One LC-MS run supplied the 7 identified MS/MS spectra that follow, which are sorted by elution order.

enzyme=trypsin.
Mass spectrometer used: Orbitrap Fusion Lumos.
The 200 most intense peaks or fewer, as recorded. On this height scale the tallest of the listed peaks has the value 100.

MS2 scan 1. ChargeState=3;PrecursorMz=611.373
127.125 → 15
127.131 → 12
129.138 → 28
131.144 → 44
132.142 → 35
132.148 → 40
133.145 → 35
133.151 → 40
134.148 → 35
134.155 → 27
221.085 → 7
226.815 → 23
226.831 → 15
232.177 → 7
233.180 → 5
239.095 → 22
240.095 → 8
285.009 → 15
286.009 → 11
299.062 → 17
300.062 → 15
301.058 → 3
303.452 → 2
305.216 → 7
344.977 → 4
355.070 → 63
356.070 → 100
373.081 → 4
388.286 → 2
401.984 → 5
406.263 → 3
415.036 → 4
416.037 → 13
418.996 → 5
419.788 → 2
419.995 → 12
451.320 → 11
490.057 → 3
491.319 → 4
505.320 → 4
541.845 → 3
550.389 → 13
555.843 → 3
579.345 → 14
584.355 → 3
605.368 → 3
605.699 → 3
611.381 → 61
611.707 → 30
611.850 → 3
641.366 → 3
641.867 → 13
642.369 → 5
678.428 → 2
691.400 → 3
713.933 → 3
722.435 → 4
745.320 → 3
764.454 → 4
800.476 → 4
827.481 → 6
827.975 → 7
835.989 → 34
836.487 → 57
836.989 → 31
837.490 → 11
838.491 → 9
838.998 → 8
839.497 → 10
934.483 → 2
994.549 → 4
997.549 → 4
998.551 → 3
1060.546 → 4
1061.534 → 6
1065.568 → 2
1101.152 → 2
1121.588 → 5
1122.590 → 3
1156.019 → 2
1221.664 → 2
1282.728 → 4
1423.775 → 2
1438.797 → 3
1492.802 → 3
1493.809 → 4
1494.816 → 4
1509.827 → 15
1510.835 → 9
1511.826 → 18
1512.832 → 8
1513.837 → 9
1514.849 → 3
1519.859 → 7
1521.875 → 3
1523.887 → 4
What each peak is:
ion	m/z
reporter	127.125
reporter	127.131
reporter	129.138
reporter	131.144
reporter	132.142
reporter	132.148
reporter	133.145
reporter	133.151
reporter	134.148
reporter	134.155
cleaved tag	305.216
b1	406.263
b2 2+	419.788
y1	451.320
b4 2+	505.320
y2	550.389
b5 2+	555.843
b6 2+	584.355
p-H2O 3+	605.368
p-H2O 3+ iso1	605.699
b7 2+	641.867
b7 2+ iso1	642.369
b8 2+	691.400
y8 2+	713.933
y4	722.435
y7	994.549
b7	1282.728
Proposed sequence: (tmtpro)-TK(tmtpro)GNTGDVK(tmtpro) [0.90]

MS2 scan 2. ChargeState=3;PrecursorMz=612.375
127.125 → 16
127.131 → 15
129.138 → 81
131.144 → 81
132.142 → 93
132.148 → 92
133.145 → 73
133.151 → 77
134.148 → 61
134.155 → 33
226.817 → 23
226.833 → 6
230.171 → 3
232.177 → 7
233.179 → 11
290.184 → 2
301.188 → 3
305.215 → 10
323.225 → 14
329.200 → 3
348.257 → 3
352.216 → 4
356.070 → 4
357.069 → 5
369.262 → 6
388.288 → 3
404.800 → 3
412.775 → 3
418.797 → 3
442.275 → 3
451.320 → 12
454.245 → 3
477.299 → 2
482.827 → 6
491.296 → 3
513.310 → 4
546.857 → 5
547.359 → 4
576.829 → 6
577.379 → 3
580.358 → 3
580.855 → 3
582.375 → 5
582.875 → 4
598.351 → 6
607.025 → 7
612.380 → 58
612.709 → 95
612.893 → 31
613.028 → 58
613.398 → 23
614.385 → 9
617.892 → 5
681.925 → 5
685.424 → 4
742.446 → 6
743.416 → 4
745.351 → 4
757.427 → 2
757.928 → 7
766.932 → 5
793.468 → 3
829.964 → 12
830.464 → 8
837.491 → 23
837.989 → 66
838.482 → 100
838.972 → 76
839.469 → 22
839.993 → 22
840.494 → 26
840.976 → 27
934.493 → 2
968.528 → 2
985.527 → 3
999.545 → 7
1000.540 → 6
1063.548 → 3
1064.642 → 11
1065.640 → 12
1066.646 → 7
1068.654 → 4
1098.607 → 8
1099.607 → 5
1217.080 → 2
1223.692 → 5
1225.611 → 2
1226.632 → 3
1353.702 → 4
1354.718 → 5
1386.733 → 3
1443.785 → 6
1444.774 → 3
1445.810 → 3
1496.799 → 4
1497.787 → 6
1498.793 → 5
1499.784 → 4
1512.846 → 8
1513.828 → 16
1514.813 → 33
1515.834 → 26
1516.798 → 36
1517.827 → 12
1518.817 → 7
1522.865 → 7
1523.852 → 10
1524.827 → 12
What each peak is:
ion	m/z
reporter	127.125
reporter	127.131
reporter	129.138
reporter	131.144
reporter	132.142
reporter	132.148
reporter	133.145
reporter	133.151
reporter	134.148
reporter	134.155
cleaved tag	305.215
b1 2+	369.262
b2 2+	418.797
b3 2+	482.827
b4 2+	546.857
b4 2+ iso1	547.359
b5 2+	582.375
b5 2+ iso1	582.875
p 3+	612.380
p 3+ iso1	612.709
b6 2+	617.892
b7 2+	681.925
y7	743.416
y9	999.545
y9 iso1	1000.540
y10	1098.607
y10 iso1	1099.607
Proposed sequence: (tmtpro)-K(tmtpro)VQQAAQQAVR [0.90]

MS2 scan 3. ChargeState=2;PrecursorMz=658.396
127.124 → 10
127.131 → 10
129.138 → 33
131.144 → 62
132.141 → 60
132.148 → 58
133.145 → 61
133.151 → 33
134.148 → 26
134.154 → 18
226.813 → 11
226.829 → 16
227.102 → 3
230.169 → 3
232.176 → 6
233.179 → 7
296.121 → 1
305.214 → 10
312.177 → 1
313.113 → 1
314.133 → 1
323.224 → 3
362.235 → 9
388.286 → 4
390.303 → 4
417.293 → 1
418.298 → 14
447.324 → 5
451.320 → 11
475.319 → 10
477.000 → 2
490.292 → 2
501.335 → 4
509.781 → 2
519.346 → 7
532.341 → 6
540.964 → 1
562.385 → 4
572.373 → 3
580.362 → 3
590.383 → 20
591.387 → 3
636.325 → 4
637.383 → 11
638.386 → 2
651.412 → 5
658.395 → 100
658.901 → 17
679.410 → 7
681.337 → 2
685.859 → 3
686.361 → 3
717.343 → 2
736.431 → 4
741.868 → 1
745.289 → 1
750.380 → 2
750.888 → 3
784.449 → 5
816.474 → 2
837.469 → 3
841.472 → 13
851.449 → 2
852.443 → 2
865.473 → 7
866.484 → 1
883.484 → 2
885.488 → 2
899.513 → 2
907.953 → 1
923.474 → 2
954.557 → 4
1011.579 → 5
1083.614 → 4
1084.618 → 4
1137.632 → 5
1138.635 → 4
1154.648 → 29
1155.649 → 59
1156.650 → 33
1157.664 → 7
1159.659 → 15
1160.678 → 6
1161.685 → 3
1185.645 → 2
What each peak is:
ion	m/z
reporter	127.124
reporter	127.131
reporter	129.138
reporter	131.144
reporter	132.141
reporter	132.148
reporter	133.145
reporter	133.151
reporter	134.148
reporter	134.154
cleaved tag	305.214
b1	362.235
a2	447.324
y1	451.320
b2	475.319
b3	532.341
y2	580.362
y3	637.383
y3 iso1	638.386
a4	651.412
p 2+	658.395
p 2+ iso1	658.901
b4	679.410
b5	736.431
y4	784.449
y5	841.472
b6	865.473
b6 iso1	866.484
y6	954.557
Proposed sequence: (tmtpro)-GIGFGEK(tmtpro) [0.99]

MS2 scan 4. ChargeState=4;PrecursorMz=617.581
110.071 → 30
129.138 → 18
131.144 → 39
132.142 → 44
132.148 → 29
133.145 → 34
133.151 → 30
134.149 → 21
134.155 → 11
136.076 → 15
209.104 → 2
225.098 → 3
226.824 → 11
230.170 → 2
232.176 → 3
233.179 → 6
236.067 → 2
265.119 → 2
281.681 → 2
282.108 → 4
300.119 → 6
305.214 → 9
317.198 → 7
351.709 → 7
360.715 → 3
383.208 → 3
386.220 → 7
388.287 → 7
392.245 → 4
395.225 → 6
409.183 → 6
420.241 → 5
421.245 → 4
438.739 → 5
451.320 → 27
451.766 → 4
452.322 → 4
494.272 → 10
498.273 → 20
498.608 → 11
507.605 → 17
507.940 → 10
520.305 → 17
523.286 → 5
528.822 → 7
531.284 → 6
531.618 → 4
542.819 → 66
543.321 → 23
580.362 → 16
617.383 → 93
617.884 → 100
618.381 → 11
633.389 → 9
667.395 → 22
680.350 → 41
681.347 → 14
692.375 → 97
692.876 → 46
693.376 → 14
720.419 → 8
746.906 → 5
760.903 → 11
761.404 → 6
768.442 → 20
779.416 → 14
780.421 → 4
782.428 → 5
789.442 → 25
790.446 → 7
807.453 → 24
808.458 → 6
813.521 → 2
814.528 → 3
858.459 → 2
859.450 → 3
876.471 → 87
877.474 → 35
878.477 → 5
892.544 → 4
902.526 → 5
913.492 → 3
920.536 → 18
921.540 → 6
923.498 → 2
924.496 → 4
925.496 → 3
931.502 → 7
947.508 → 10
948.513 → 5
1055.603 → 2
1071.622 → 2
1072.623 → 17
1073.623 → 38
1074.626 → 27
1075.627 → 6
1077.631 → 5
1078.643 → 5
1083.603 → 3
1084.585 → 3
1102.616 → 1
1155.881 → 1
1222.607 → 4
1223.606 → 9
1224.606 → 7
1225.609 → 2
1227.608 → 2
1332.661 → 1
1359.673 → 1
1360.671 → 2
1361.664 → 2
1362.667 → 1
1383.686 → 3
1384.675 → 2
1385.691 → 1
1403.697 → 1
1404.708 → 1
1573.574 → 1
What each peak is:
ion	m/z
imm H	110.071
reporter	129.138
reporter	131.144
reporter	132.142
reporter	132.148
reporter	133.145
reporter	133.151
reporter	134.149
reporter	134.155
int(HA)	209.104
int(PSD-H2O)	282.108
int(PSD)	300.119
cleaved tag	305.214
int(PVW)	383.208
b1	392.245
y7 2+	438.739
y4	494.272
b8 3+	507.605
b8 3+ iso1	507.940
b2	523.286
b9 3+	531.284
b9 3+ iso1	531.618
b4 2+	542.819
b4 2+ iso1	543.321
y5	680.350
y5 iso1	681.347
b7 2+	692.375
b7 2+ iso1	692.876
b7 2+ iso2	693.376
b8 2+	760.903
b8 2+ iso1	761.404
y6	779.416
y6 iso1	780.421
int(MEK(tmtpro)P)	790.446
y7-H2O	858.459
y7-NH3	859.450
y7	876.471
y7 iso1	877.474
y7 iso2	878.477
y8	947.508
y8 iso1	948.513
y12	1383.686
Proposed sequence: (tmtpro)-SMEK(tmtpro)PSDHAPVWATFR [0.99]
Apparently also in the isolation window: (tmtpro)-TNLSSLYTSEK(tmtpro), charge 3, m/z 617.68; its peaks: y1 451.320, b2 520.305, y2 580.362, b3 633.389, y3 667.395, b4 720.419, y4 768.442, b5 807.453, b6 920.536, y5 931.502, b7 1083.603

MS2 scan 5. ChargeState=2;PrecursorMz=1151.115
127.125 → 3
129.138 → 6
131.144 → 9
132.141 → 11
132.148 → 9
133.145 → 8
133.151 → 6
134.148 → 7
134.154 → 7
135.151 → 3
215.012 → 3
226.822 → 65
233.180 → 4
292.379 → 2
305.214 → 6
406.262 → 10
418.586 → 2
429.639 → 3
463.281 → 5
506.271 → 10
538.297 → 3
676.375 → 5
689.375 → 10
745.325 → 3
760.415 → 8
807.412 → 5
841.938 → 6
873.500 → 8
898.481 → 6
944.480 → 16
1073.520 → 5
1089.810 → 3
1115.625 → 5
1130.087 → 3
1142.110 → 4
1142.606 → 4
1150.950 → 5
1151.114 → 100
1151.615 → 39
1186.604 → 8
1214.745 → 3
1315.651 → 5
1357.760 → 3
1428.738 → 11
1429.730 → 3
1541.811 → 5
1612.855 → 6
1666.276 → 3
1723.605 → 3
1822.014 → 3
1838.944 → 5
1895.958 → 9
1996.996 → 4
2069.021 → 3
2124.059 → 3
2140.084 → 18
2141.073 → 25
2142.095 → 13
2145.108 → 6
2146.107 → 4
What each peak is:
ion	m/z
reporter	127.125
reporter	129.138
reporter	131.144
reporter	132.141
reporter	132.148
reporter	133.145
reporter	133.151
reporter	134.148
reporter	134.154
reporter	135.151
cleaved tag	305.214
b1	406.262
b2	463.281
y4	506.271
y6	676.375
b4	689.375
b5	760.415
y7	807.412
b13 2+	841.938
b6	873.500
b14 2+	898.481
y8	944.480
y9	1073.520
b8	1115.625
p-H2O 2+	1142.110
p-H2O 2+ iso1	1142.606
p 2+	1151.114
p 2+ iso1	1151.615
y10	1186.604
y11	1315.651
b10	1357.760
y12	1428.738
y12 iso1	1429.730
y13	1541.811
y14	1612.855
y16	1838.944
y17	1895.958
Proposed sequence: (tmtpro)-TGPEAILELEHMGLPFSR [0.99]

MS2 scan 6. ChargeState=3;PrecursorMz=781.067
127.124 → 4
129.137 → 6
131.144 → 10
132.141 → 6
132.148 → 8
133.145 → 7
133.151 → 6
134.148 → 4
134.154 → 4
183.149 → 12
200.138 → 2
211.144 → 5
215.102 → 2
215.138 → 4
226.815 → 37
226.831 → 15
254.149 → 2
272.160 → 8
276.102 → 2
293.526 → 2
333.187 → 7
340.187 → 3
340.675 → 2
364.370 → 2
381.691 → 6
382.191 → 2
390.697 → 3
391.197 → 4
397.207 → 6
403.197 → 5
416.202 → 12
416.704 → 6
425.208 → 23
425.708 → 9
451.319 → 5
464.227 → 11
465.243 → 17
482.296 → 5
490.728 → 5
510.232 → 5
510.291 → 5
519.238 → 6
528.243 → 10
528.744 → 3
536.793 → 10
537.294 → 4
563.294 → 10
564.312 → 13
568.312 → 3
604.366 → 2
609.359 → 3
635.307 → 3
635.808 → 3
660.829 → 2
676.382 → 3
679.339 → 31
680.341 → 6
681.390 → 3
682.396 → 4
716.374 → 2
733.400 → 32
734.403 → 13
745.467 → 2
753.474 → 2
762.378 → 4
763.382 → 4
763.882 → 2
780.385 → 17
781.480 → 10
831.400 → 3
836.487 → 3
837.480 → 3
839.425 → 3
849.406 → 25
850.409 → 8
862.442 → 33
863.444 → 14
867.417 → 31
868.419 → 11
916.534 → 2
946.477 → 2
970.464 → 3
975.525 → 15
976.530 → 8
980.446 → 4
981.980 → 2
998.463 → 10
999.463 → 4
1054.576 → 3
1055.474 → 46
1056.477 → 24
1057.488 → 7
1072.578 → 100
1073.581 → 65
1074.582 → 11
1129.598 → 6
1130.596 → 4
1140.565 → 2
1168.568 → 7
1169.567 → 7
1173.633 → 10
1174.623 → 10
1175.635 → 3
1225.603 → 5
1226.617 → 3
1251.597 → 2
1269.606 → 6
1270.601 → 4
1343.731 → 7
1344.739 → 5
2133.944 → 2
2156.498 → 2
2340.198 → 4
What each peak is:
ion	m/z
reporter	127.124
reporter	129.137
reporter	131.144
reporter	132.141
reporter	132.148
reporter	133.145
reporter	133.151
reporter	134.148
reporter	134.154
int(PL-CO)	183.149
int(PL)	211.144
int(VD)	215.102
int(LT)	215.138
int(GLT-H2O)	254.149
int(GLT)	272.160
int(SMG)	276.102
y3	333.187
int(PLE)	340.187
int(PLEG)	397.207
int(MGLT)	403.197
y4	464.227
b1	465.243
int(PLEGL)	510.291
y10 2+	536.793
y10 2+ iso1	537.294
y5	563.294
b2	564.312
int(PLEGLV)	609.359
y6	676.382
b3	679.339
b3 iso1	680.341
y7-NH3	716.374
y7	733.400
y7 iso1	734.403
b4-H2O	762.378
b4-H2O iso1	763.382
a5	839.425
b5-H2O	849.406
b5-H2O iso1	850.409
y8	862.442
y8 iso1	863.444
b5	867.417
b5 iso1	868.419
a6	970.464
y9	975.525
y9 iso1	976.530
b6-H2O	980.446
b6	998.463
b6 iso1	999.463
y10-H2O	1054.576
b7	1055.474
b7 iso1	1056.477
b7 iso2	1057.488
y10	1072.578
y10 iso1	1073.581
y10 iso2	1074.582
a8	1140.565
b8	1168.568
b8 iso1	1169.567
y11	1173.633
b9-H2O	1251.597
b9	1269.606
b9 iso1	1270.601
y13	1343.731
y13 iso1	1344.739
Proposed sequence: (tmtpro)-C(cam)VDTSMGLTPLEGLVMGTR [0.99]

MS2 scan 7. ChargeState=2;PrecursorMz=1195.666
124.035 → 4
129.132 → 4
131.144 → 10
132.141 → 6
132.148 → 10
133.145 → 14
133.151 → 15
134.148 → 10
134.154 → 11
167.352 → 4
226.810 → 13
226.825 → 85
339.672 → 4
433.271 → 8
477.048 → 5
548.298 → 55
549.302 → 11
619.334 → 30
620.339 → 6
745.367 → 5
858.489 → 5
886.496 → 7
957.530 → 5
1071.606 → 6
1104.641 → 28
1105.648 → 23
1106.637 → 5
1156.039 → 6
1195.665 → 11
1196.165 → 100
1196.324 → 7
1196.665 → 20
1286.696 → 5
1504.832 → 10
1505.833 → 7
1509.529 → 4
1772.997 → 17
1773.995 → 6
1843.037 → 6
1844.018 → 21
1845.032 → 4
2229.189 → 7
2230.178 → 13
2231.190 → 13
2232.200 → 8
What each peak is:
ion	m/z
reporter	129.132
reporter	131.144
reporter	132.141
reporter	132.148
reporter	133.145
reporter	133.151
reporter	134.148
reporter	134.154
b2	433.271
b3	548.298
b3 iso1	549.302
b4	619.334
b4 iso1	620.339
b7	886.496
b8	957.530
y10	1104.641
y10 iso1	1105.648
p 2+	1195.665
b11	1286.696
y14	1504.832
y14 iso1	1505.833
y18	1843.037
Proposed sequence: (tmtpro)-GADAPGIALTDGEILSGIFLR [0.90]